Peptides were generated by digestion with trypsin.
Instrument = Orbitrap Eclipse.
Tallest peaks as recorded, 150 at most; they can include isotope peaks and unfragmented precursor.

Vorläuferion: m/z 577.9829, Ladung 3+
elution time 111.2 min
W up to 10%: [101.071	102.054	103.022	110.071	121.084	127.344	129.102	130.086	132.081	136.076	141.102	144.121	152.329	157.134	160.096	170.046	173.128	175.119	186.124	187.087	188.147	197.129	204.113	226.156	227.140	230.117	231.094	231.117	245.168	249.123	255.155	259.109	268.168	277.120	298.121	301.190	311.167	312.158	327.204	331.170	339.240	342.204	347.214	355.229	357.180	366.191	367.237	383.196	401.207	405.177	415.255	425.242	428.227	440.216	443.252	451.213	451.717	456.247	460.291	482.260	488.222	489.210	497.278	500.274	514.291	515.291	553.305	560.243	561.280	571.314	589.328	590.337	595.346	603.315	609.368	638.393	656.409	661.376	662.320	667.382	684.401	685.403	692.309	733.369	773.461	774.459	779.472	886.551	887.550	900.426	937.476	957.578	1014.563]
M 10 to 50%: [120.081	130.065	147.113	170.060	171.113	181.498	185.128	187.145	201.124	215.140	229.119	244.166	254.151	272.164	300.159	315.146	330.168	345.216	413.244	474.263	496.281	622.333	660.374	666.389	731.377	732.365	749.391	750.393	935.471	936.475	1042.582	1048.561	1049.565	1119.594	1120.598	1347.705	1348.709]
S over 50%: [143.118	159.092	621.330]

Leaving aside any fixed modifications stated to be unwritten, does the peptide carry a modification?
No, nothing to report.

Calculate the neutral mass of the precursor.
Neutral mass: 1730.927 Da; formula: (m/z − 1.00728) × 3.

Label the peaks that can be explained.
101.071 [Q immonium], 102.054 [E immonium], 120.081 [F immonium], 121.084 [F immonium M+1], 129.102 [y1-H2O], 130.086 [y1-NH3], 143.118 [a2], 144.121 [a2 M+1], 147.113 [y1], 157.134 [internal-IA-CO], 159.092 [W immonium], 160.096 [W immonium M+1], 171.113 [b2], 185.128 [internal-IA], 187.145 [internal-IT-CO], 188.147 [internal-IT-CO M+1], 197.129 [internal-IT-H2O], 215.140 [internal-IT], 226.156 [y2-H2O], 227.140 [y2-NH3], 229.119 [y4-NH3++], 244.166 [y2], 245.168 [y2 M+1], 249.123 [internal-FE-CO], 254.151 [b3-H2O], 255.155 [b3-H2O M+1], 259.109 [internal-FE-H2O], 272.164 [b3], 277.120 [internal-FE], 300.159 [internal-DIA], 311.167 [y5++], 312.158 [internal-TID-H2O], 315.146 [internal-WQ], 327.204 [y3-H2O], 330.168 [internal-TID], 331.170 [internal-TID M+1], 342.204 [internal-IDI], 345.216 [y3], 366.191 [y6-H2O++], 367.237 [b4-H2O], 405.177 [internal-QFE], 413.244 [internal-IDIA], 443.252 [internal-ITID], 456.247 [y4-H2O], 474.263 [y4], 482.260 [b5-H2O], 500.274 [b5], 595.346 [b6-H2O], 603.315 [y5-H2O], 621.330 [y5], 622.333 [y5 M+1], 656.409 [a7], 666.389 [b7-H2O], 684.401 [b7], 685.403 [b7 M+1], 731.377 [y6-H2O], 732.365 [y6-NH3], 733.369 [y6-NH3 M+1], 749.391 [y6], 750.393 [y6 M+1], 779.472 [b8-H2O], 935.471 [y7], 936.475 [y7 M+1], 937.476 [y7 M+2], 1048.561 [y8], 1049.565 [y8 M+1], 1119.594 [y9], 1120.598 [y9 M+1], 1347.705 [y11], 1348.709 [y11 M+1]

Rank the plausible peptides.
GITIDIALWQFETPK, 99%